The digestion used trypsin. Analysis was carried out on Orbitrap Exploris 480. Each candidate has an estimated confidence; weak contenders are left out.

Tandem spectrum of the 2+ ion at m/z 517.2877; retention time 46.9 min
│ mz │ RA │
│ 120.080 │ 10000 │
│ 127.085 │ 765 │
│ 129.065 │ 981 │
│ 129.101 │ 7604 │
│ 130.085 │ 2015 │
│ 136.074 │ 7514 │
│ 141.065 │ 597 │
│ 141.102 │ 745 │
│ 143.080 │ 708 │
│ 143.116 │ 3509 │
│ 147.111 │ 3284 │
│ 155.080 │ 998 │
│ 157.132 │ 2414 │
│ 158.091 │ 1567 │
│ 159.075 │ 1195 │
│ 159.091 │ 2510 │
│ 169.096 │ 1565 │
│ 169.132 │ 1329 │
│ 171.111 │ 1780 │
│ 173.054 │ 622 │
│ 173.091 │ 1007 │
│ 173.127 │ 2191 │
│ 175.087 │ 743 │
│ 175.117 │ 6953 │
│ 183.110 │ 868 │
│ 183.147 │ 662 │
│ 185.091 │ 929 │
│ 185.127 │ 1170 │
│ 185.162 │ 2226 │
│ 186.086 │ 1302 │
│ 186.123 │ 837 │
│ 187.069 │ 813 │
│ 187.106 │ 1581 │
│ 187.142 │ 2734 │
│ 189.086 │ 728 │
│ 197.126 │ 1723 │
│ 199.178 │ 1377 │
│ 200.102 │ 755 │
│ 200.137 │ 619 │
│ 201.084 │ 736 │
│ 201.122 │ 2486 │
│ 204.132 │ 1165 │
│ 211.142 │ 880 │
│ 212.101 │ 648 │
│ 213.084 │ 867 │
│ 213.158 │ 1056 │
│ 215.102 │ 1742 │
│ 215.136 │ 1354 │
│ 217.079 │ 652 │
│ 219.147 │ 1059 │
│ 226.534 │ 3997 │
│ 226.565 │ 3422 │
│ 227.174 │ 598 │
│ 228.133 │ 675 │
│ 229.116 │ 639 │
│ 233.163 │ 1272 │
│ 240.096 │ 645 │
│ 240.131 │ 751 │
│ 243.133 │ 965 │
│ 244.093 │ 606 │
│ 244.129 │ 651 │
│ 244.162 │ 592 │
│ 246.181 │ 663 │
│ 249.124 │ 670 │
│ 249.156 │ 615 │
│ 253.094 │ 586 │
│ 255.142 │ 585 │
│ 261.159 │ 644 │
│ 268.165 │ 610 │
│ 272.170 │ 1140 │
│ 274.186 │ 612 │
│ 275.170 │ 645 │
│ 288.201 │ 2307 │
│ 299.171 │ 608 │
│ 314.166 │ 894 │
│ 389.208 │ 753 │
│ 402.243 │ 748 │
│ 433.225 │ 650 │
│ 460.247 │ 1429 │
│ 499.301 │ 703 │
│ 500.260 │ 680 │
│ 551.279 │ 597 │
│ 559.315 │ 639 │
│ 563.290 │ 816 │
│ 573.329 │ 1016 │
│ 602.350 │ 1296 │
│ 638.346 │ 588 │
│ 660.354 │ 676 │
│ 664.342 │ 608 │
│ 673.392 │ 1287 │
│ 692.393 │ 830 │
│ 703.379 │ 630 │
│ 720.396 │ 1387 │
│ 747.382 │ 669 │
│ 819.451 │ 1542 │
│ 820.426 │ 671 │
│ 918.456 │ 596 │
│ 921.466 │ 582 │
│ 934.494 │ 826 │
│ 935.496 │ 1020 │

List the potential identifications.
1. VDVFIANAGK [0.99]

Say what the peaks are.
imm F at 120.080, y1-H2O at 129.101, y1-NH3 at 130.085, y1 at 147.111, y2-H2O at 186.123, a2 at 187.106, y2 at 204.132, b2 at 215.102, y3 at 275.170, b3 at 314.166, y4 at 389.208, y5 at 460.247, y6 at 573.329, y7-NH3 at 703.379, y7 at 720.396, y8 at 819.451, y9 at 934.494

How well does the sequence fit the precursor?
The theoretical m/z is 517.2875, which gives an error of +0.4 ppm.

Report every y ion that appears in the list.
y1, y2, y3, y4, y5, y6, y7, y8 and y9.